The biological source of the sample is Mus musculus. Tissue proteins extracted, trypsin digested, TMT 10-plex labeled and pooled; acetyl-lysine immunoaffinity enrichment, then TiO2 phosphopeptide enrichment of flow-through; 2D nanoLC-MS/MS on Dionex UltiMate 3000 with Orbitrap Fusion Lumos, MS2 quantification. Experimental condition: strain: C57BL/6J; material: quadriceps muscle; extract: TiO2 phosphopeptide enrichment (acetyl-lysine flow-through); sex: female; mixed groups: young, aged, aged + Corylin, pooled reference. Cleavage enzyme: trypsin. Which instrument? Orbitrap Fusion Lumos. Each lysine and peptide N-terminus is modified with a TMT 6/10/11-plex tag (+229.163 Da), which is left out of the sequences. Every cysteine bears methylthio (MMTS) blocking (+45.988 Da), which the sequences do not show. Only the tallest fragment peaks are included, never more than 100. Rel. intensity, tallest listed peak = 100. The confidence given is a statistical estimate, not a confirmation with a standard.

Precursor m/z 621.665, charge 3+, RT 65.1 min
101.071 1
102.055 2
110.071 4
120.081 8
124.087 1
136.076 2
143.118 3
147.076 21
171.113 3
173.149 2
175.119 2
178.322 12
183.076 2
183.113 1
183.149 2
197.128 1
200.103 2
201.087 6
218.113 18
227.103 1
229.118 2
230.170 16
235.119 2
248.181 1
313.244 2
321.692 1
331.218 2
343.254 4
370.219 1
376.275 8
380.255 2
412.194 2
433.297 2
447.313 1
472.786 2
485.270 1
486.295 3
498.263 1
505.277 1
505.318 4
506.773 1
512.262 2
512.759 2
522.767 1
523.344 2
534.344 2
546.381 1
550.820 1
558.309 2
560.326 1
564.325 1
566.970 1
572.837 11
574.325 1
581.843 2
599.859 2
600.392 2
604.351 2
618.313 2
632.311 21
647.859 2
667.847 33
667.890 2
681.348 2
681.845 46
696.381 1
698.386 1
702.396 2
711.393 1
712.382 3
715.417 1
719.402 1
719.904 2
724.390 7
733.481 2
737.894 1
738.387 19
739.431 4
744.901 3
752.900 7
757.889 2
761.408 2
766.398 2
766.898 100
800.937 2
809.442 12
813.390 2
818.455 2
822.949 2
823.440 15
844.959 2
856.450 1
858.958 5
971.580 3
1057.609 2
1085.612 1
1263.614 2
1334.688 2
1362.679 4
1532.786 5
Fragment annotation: 101.071 (imm(Q)) | 143.118 (int IG-CO) | 147.076 (y_1) | 171.113 (int IG) | 200.103 (y_2-H2O) | 201.087 (y_2-NH3) | 218.113 (y_2) | 230.170 (tag ion) | 331.218 (b_1) | 485.270 (b_8-NH3^2+) | 632.311 (b_11^2+) | 681.348 (y_14^2+) | 681.845 (b_12^2+) | 738.387 (b_13^2+) | 757.889 (b_14-H2O^2+) | 766.898 (b_14^2+) | 823.440 (b_15^2+) | 856.450 (b_7-NH3) | 858.958 (b_16^2+) | 1263.614 (b_11) | 1334.688 (a_12) | 1362.679 (b_12) | 1532.786 (b_14)
Assignment: TGNAGSRLACGVIGIAQ (confidence 0.98)
Elemental formula: C74[13C]4H136N23[15N]O24S2 | Theoretical neutral mass: 1861.9705 Da | Bond coverage: 8 of 16 | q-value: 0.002 | Protein match: Superoxide dismutase [Cu-Zn] (Sod1, P08228) | Position in protein: 138-154 | Taxon: Mus musculus | Measured neutral mass: 1861.973 Da